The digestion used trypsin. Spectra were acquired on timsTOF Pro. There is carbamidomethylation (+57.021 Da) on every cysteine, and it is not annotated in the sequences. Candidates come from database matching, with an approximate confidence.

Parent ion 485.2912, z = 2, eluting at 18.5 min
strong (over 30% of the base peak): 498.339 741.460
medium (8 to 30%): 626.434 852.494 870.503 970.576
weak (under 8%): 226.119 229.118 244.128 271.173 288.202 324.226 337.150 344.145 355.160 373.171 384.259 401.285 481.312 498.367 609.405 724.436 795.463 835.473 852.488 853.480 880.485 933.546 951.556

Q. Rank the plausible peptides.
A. VEDKPILR [near certain]

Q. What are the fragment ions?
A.
229.118 → b2
244.128 → internal-DK
271.173 → y2-NH3
288.202 → y2
324.226 → internal-PIL
344.145 → b3
355.160 → internal-EDK-H2O
373.171 → internal-EDK
384.259 → y3-NH3
401.285 → y3
481.312 → y4-NH3
498.339 → y4
609.405 → y5-NH3
626.434 → y5
724.436 → y6-NH3
741.460 → y6
795.463 → b7
852.494 → y7-H2O
853.480 → y7-NH3
870.503 → y7

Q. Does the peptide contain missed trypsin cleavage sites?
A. The peptide contains none.

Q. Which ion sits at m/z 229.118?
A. m/z 229.118 is assigned as b2, that is, the first 2 residues (VE), charge 1+.

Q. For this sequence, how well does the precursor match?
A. Error in ppm: +2.4 (calculated m/z 485.2900).

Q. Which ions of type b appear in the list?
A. b2, b3 and b7.